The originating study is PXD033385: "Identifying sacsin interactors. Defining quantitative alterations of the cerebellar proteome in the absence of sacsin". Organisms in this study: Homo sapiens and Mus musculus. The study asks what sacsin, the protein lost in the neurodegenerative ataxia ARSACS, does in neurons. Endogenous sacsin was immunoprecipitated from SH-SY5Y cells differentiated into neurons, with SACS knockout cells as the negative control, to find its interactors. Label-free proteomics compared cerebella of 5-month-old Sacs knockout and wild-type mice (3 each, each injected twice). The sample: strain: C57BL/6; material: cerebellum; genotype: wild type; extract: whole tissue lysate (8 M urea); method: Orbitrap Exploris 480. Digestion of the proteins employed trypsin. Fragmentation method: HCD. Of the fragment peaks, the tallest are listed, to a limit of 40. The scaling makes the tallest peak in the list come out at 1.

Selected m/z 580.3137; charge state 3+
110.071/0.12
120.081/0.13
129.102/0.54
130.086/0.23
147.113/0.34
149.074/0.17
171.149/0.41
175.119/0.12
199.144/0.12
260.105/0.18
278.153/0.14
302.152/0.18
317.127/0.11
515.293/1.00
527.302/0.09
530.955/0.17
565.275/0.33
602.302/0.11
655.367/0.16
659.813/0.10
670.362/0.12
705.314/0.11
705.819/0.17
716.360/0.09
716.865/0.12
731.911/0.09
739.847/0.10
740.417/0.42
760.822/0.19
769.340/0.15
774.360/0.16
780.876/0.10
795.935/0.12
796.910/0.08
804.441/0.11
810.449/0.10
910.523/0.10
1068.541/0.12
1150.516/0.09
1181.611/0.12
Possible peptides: {"MQGIKLEEQRPGPQK": "99%"}
Molecular formula: C74H127N23O23S
Mass error: -0.2 ppm
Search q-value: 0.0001
Precursor neutral mass: 1737.919 Da
Fragment ions: 129.102 -> y1-H2O | 130.086 -> y1-NH3 | 147.113 -> y1 | 260.105 -> b2 | 317.127 -> b3 | 655.367 -> y11++ | 731.911 -> y13-NH3++ | 740.417 -> y13++ | 795.935 -> y14-NH3++ | 796.910 -> b14++ | 804.441 -> y14++ | 810.449 -> y7 | 1068.541 -> y9 | 1181.611 -> y10